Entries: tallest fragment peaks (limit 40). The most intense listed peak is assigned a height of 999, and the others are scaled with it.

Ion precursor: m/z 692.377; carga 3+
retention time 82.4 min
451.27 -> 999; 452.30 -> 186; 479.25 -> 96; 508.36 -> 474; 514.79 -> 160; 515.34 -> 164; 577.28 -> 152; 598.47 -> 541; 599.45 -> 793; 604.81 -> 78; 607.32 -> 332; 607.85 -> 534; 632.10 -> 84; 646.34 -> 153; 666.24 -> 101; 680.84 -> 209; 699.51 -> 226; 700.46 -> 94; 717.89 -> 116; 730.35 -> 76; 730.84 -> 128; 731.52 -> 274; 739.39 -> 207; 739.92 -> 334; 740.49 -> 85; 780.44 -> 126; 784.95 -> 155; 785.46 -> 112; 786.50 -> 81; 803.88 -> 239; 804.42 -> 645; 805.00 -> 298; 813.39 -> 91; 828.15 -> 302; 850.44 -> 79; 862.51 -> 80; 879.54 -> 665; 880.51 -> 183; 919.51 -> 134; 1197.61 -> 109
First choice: [TMTpro]-FAAYAEAQGYTFK[TMTpro] [0.99]
PTMs: a TMTpro tag on the N-terminus and a TMTpro tag on K13; Matched intensity: 31%; Protein: Secreted tripeptidyl aminopeptidase (KY5_2903c, A0A291Q868); Location: 255-267; Observed mass: 2074.109 Da; Order taken from the database: F1-E6
Interpreted peaks:
451.27 → y(1)
479.25 → b(6)²⁺
514.79 → b(7)²⁺
598.47 → y(2)
607.32 → b(9)²⁺
699.51 → y(3)
700.46 → y(3) isotope
730.35 → b(11)-H2O²⁺
739.39 → b(11)²⁺ or b(4)-H2O
813.39 → b(12)²⁺
862.51 → y(4)
919.51 → y(5)

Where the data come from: Sample species: Streptomyces formicae. The sample: material: whole-cell biomass; medium: SFM agar; time: 5 days growth. The proteins had been digested by trypsin. The fragmentation method was CID, and the measurements were made on Orbitrap Eclipse. Fragments were measured at unit resolution, so match them within 0.5 m/z.